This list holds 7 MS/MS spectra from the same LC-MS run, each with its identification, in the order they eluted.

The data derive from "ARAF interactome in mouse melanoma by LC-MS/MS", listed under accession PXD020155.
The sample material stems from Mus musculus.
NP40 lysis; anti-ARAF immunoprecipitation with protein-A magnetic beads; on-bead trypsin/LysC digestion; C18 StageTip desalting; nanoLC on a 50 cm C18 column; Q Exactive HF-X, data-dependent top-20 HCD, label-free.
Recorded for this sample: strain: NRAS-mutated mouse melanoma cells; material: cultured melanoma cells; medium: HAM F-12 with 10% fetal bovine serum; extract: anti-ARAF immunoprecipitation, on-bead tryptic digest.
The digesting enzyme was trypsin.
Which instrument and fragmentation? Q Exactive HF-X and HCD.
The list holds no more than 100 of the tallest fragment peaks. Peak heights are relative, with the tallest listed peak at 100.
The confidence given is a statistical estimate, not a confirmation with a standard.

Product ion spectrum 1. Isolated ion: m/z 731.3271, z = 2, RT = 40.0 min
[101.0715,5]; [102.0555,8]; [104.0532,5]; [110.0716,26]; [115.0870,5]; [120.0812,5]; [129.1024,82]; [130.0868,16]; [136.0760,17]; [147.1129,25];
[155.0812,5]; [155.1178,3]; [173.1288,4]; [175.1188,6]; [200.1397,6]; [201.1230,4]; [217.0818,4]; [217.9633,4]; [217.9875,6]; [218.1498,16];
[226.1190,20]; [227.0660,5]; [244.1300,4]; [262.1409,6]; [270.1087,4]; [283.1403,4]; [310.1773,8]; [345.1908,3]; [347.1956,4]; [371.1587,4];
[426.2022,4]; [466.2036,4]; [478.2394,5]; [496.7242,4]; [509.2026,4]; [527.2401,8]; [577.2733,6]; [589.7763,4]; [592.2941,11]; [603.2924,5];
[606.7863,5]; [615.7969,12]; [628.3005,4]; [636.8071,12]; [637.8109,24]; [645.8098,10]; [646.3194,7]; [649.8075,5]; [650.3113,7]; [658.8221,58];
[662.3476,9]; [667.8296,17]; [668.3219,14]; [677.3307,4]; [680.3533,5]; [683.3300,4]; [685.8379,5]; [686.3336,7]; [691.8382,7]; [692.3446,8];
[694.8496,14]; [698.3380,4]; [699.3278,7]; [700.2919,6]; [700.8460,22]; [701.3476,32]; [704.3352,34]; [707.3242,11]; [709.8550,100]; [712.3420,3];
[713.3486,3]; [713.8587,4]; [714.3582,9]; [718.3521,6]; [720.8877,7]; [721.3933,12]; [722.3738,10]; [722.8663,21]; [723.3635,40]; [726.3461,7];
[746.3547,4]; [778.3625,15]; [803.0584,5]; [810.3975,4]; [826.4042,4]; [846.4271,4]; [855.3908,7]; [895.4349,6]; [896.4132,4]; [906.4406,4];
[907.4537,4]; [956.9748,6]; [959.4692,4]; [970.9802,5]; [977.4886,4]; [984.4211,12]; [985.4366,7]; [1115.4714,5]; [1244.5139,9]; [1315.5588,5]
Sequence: RYFMQEEMEAK - strong
Molecular formula: C63H96N16O20S2
Interpreted peaks: immonium Q = 101.0715, immonium E = 102.0555, immonium M = 104.0532, immonium F = 120.0812, y1-H2O = 129.1024, y1-NH3 = 130.0868, immonium Y = 136.0760, y1 = 147.1129, y2-H2O = 200.1397, y2-NH3 = 201.1230, y2 = 218.1498, y3 = 347.1956, y4 = 478.2394, b5 = 726.3461, b6 = 855.3908, b7 = 984.4211, b8 = 1115.4714, b9 = 1244.5139, b10 = 1315.5588

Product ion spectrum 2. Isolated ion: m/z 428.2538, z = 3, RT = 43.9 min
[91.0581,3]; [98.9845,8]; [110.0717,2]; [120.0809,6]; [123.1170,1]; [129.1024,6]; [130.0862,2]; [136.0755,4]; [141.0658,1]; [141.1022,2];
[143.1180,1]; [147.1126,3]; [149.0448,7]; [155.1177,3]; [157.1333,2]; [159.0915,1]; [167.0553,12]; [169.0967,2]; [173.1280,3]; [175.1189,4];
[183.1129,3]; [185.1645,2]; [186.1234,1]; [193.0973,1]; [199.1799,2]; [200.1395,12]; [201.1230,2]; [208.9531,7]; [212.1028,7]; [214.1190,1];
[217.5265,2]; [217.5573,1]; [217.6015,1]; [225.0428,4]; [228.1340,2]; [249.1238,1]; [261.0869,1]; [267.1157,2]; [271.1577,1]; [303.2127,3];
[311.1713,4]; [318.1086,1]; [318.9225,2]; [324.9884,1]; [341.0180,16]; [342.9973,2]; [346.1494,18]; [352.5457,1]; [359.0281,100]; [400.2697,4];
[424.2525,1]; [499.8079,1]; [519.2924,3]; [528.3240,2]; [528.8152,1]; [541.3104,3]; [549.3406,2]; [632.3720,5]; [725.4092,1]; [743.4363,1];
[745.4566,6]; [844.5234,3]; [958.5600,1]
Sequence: NLPNVIISEKR - strong
Molecular formula: C56H99N17O17
Interpreted peaks: y1 = 175.1189, a2 = 200.1395, b2 = 228.1340, y2 = 303.2127, y9^3 = 352.5457, y4 = 519.2924, y5 = 632.3720, y6 = 745.4566, y7 = 844.5234, y8 = 958.5600

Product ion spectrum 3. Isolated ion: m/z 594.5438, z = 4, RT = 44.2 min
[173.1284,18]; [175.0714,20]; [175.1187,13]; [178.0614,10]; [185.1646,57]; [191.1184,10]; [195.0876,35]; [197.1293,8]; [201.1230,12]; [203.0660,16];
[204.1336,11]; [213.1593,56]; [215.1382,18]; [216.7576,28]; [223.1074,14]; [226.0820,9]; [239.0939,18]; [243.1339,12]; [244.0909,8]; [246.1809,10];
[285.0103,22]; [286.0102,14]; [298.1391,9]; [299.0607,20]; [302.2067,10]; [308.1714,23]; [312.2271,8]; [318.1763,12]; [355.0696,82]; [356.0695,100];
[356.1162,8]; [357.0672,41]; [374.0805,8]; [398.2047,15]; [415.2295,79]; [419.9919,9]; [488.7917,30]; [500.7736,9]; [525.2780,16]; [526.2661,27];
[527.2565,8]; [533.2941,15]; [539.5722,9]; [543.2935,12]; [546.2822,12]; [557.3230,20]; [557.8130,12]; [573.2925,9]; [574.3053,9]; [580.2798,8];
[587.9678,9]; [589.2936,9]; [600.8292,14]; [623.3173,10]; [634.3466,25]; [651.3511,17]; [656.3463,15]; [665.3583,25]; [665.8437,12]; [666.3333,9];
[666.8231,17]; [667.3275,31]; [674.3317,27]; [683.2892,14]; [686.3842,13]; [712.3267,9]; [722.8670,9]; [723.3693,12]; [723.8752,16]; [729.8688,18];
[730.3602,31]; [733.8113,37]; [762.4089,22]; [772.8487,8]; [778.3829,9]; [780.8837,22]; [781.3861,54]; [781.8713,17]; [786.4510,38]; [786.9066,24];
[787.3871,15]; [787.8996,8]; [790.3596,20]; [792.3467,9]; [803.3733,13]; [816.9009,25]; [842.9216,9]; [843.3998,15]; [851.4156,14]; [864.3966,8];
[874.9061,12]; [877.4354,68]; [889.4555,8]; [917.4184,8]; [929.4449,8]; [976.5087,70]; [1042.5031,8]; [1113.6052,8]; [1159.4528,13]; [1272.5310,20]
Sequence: KDSLGTREILSEENEMQPNGK - very strong
Molecular formula: C97H163N29O38S
Interpreted peaks: y2 = 204.1336, y3 = 318.1763, y4-NH3 = 398.2047, y4 = 415.2295, b9^2 = 500.7736, y5-NH3 = 526.2661, y5 = 543.2935, b10^2 = 557.3230, b11^2 = 600.8292, b12-H2O^2 = 656.3463, b12^2 = 665.3583, y6 = 674.3317, b13^2 = 729.8688, b14-NH3^2 = 778.3829, b14^2 = 786.9066, y7 = 803.3733, b15-NH3^2 = 842.9216, b15^2 = 851.4156, y8 = 917.4184, y16-NH3^2 = 929.4449, b10 = 1113.6052

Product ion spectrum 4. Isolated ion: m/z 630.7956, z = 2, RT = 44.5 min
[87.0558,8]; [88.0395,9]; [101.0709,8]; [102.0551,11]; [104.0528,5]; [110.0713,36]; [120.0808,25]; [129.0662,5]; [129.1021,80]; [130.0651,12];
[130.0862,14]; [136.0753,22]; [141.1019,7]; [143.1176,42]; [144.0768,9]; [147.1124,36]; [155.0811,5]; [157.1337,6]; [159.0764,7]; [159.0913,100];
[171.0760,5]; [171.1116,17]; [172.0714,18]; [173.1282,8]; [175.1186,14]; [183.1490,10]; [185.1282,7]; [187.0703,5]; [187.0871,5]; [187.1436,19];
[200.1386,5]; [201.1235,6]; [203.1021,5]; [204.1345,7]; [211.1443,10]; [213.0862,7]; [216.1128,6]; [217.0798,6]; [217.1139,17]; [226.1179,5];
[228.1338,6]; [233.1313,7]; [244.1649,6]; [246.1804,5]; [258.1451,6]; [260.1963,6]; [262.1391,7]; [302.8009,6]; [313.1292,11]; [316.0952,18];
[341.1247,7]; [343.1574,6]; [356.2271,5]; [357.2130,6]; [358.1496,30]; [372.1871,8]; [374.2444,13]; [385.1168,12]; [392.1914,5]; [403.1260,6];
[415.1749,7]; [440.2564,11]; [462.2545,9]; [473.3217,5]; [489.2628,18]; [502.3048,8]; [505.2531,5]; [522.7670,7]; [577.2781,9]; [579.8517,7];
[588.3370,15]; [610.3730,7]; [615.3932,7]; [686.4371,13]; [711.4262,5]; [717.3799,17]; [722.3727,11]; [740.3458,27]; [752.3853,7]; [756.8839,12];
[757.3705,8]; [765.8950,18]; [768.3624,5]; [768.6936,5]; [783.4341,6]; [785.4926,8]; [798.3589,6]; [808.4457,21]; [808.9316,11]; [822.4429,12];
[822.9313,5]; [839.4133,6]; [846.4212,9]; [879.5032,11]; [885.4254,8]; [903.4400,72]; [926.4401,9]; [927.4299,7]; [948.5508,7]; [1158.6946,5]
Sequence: NGWGEEVDQVK - very strong
Molecular formula: C54H81N15O20
Interpreted peaks: a1 = 87.0558, immonium D = 88.0395, immonium Q = 101.0709, immonium E = 102.0551, y1-H2O = 129.1021, y1-NH3 = 130.0862, a2 = 144.0768, y1 = 147.1124, immonium W = 159.0913, b2 = 172.0714, y2 = 246.1804, b3-NH3 = 341.1247, y3-H2O = 356.2271, y3-NH3 = 357.2130, b3 = 358.1496, y3 = 374.2444, b4 = 415.1749, y4 = 489.2628, y5 = 588.3370, y6 = 717.3799, y7 = 846.4212, y8-H2O = 885.4254, y8 = 903.4400
Probable second peptide in the scan: EGM(+15.99)SVYDSLDK (2+, m/z 630.28): b2 = 187.0703, y2 = 262.1391, y4 = 462.2545, y5 = 577.2781, y6 = 740.3458, y7 = 839.4133, y8 = 926.4401

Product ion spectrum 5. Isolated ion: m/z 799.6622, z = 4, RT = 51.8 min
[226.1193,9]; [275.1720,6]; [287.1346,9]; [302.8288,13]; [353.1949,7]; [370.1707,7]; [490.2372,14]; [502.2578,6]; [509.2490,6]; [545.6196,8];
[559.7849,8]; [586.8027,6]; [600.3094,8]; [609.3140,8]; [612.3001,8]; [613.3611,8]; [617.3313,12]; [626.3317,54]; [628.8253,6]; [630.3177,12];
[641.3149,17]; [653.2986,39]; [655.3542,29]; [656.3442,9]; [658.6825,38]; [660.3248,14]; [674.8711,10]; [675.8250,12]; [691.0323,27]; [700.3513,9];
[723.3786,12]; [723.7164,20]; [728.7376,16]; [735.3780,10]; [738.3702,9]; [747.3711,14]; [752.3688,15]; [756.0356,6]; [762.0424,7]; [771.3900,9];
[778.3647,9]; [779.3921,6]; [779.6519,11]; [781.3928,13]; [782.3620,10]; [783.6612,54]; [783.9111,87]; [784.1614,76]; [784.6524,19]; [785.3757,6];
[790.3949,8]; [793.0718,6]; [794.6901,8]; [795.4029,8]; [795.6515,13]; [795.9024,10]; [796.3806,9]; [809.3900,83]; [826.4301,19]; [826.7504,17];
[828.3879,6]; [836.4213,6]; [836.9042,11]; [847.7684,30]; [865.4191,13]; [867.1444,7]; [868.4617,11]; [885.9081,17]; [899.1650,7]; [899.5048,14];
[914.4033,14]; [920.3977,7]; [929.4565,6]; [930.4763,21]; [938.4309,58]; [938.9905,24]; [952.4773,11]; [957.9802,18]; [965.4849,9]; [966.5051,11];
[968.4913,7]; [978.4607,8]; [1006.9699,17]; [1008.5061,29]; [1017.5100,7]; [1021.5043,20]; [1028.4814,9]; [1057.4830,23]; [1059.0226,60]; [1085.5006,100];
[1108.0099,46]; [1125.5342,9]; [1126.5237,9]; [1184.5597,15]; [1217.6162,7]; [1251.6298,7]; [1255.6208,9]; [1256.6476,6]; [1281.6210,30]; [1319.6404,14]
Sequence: VLMGRVPDRGGRPNEIEPPPPEM(+15.99)PPWQK - strong
Molecular formula: C141H223N41O40S2
Interpreted peaks: y2 = 275.1720, int. PPWQ = 509.2490, b15^3 = 545.6196, b17^3 = 626.3317, y5 = 655.3542, b18^3 = 658.6825, y11^2 = 660.3248, b19^3 = 691.0323, b20^3 = 723.3786, b20^3 iso1 = 723.7164, y13^2 = 781.3928, precursor-CH4SO^4 = 783.6612, precursor-CH4SO^4 iso1 = 783.9111, precursor-CH4SO^4 iso2 = 784.1614, y6-NH3 = 785.3757, precursor-NH3^4 = 795.4029, precursor-NH3^4 iso1 = 795.6515, precursor-NH3^4 iso2 = 795.9024, y14-H2O^2 = 836.9042, b23^3 = 847.7684, b8 = 868.4617, y7-NH3 = 914.4033, b17-NH3^2 = 930.4763, b17^2 = 938.9905, y8 = 1028.4814, y9 = 1125.5342, y11 = 1319.6404

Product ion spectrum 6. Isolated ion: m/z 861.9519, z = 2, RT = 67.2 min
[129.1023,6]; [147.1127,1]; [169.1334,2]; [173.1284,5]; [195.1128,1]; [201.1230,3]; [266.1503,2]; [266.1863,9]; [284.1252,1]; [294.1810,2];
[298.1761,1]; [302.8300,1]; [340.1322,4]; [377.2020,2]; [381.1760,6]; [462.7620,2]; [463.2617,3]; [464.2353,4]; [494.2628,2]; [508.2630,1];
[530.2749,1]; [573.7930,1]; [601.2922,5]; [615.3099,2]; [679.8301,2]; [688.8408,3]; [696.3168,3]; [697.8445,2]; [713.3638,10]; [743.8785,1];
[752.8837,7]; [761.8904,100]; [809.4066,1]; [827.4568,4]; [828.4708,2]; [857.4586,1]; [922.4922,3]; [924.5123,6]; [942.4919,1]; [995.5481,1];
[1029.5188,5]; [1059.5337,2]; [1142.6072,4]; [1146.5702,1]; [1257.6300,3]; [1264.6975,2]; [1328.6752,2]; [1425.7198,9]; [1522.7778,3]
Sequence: SLPPADISDIIHSTEK - very strong
Molecular formula: C75H123N19O27
Interpreted peaks: y1-H2O = 129.1023, y1 = 147.1127, a2 = 173.1284, int. PP = 195.1128, b2 = 201.1230, int. PPA = 266.1503, int. PAD = 284.1252, b3 = 298.1761, y3 = 377.2020, int. PPAD = 381.1760, y4 = 464.2353, int. PPADI = 494.2628, y5 = 601.2922, y13^2 = 713.3638, y14-H2O^2 = 752.8837, y14^2 = 761.8904, y7 = 827.4568, y8 = 942.4919, y9 = 1029.5188, y10 = 1142.6072, y11 = 1257.6300, y12 = 1328.6752, y13 = 1425.7198, y14 = 1522.7778

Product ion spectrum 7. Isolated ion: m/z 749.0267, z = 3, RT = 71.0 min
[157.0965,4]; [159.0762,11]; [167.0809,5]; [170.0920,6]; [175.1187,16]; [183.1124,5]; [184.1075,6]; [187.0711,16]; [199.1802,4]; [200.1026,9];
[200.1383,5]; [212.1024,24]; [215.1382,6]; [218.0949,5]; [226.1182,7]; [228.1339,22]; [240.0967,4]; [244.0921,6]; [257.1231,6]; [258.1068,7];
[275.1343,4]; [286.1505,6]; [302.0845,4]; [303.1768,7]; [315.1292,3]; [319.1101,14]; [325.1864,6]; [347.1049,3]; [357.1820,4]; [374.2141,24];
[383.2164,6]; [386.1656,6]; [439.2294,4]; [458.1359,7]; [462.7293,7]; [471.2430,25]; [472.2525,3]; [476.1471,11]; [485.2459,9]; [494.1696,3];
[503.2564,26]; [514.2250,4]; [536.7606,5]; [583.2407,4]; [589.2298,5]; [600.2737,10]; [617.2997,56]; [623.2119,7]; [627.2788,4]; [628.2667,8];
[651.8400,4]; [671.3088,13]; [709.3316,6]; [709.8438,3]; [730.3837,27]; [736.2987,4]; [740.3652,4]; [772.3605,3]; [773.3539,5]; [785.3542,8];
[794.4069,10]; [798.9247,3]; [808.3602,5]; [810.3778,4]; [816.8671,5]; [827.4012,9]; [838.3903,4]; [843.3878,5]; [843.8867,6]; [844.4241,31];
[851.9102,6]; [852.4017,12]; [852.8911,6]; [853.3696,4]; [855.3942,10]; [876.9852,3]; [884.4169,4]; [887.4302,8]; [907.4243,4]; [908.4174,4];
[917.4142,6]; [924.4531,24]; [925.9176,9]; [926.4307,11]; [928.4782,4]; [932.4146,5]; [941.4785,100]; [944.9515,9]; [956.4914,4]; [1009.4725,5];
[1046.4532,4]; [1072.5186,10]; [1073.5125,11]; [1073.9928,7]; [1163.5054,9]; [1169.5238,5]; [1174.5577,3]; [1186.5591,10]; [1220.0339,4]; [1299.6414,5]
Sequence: VGAEDADGIDMAYRVLADHAR - strong
Molecular formula: C94H149N29O33S
Interpreted peaks: b2 = 157.0965, y1 = 175.1187, a3 = 200.1383, b3 = 228.1339, b4 = 357.1820, y3 = 383.2164, y11^2 = 651.8400, b15-H2O^2 = 773.3539, y14^2 = 794.4069, y15^2 = 851.9102, y16^2 = 887.4302, y17^2 = 944.9515, y18^2 = 1009.4725, y20^2 = 1073.5125